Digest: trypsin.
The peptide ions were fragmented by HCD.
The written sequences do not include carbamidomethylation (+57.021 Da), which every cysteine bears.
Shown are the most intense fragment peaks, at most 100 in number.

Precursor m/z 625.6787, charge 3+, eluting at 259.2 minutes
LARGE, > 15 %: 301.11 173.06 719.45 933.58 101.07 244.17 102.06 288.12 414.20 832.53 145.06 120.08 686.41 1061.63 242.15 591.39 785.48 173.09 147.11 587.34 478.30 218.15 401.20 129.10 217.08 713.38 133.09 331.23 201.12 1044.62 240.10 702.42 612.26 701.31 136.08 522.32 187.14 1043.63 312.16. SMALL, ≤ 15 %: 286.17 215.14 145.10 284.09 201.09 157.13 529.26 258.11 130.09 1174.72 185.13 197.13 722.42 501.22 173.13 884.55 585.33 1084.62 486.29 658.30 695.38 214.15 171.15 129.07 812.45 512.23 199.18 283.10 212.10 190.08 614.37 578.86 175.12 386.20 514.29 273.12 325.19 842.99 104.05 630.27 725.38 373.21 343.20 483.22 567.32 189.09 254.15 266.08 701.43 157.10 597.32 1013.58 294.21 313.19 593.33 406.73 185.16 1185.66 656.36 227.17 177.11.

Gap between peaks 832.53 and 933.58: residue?
Here the gap is 101.05, a match for threonine (T) with its residue mass of 101.05.

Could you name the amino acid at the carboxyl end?
K (lysine).

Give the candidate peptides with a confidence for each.
(+43.01)-EQLSEALQTIQLFLAK (prob. 0.99)

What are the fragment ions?
147.11 y_1 +K, 218.15 y_2 +A, 331.23 y_3 +L, 478.30 y_4 +F, 591.39 y_5 +L, 719.45 y_6 +Q, 832.53 y_7 +I, 933.58 y_8 +T, 1061.63 y_9 +Q, 1174.72 y_10 +L, 173.06 b_1 +(+43.01)-E, 301.11 b_2 +Q, 414.20 b_3 +L, 630.27 b_5 +SE, 701.31 b_6 +A, 129.10 y_1-H2O, 130.09 y_1-NH3, 201.12 y_2-NH3, 702.42 y_6-NH3, 1043.63 y_9-H2O, 522.32 y_9-H2O++, 578.86 y_10-H2O++, 614.37 y_11-H2O++, 722.42 y_13-H2O++, 842.99 y_15-H2O++, 283.10 b_2-H2O, 284.09 b_2-NH3, 483.22 b_4-H2O, 612.26 b_5-H2O, 145.06 a_1, 273.12 a_2, 386.20 a_3, 157.13 int. AL-CO, 173.09 int. EA-CO, 185.13 int. AL, 187.14 int. TI-CO, 189.09 int. SE-CO, 197.13 int. TI-H2O, 201.09 int. EA, 214.15 int. QL-CO, 215.14 int. TI, 217.08 int. SE, 242.15 int. QL, 288.12 int. SEA, 313.19 int. ALQ, 325.19 int. LQT-H2O, 343.20 int. LQT, 401.20 int. LSEA, 101.07 immonium Q, 102.06 immonium E, 120.08 immonium F

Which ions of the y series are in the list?
y1, y2, y3, y4, y5, y6, y7, y8, y9 and y10.

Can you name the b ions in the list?
b1, b2, b3, b5 and b6.